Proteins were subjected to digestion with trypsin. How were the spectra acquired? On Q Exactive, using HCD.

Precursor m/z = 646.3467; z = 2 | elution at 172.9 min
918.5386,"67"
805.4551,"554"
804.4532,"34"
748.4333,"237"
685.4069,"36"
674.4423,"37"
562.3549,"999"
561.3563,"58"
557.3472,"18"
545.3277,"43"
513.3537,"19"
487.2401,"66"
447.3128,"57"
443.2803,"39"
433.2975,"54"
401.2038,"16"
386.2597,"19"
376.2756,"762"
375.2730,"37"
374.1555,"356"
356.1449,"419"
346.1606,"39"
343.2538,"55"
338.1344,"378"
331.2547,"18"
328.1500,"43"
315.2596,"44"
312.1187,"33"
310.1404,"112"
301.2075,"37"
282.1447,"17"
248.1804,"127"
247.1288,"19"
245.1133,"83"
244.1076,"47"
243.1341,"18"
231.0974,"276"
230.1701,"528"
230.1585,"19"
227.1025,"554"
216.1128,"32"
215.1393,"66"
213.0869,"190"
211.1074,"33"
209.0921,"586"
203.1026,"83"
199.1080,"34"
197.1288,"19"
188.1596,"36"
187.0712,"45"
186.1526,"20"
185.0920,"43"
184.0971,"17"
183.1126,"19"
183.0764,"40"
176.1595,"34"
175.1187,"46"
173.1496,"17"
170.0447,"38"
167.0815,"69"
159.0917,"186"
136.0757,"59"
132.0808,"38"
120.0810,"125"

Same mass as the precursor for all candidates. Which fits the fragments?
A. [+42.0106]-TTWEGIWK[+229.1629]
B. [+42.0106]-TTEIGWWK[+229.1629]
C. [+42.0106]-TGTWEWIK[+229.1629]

The peptide is [+42.0106]-TTEIGWWK[+229.1629] (B). Series b and y, matched ions: 3 for A, 8 for B and 1 for C.

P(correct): 0.99
Annotation: 376.2756: y1, 562.3549: y2, 748.4333: y3, 805.4551: y4, 918.5386: y5, 245.1133: b2, 374.1555: b3, 487.2401: b4, 545.3277: y2-NH3, 227.1025: b2-H2O, 356.1449: b3-H2O, 346.1606: a3, 203.1026: TE-CO internal, 213.0869: TE-H2O internal, 215.1393: EI-CO internal, 216.1128: GW-CO internal, 231.0974: TE internal, 243.1341: EI internal, 244.1076: GW internal, 401.2038: TEIG internal, 159.0917: imm(W), 230.1701: whole tag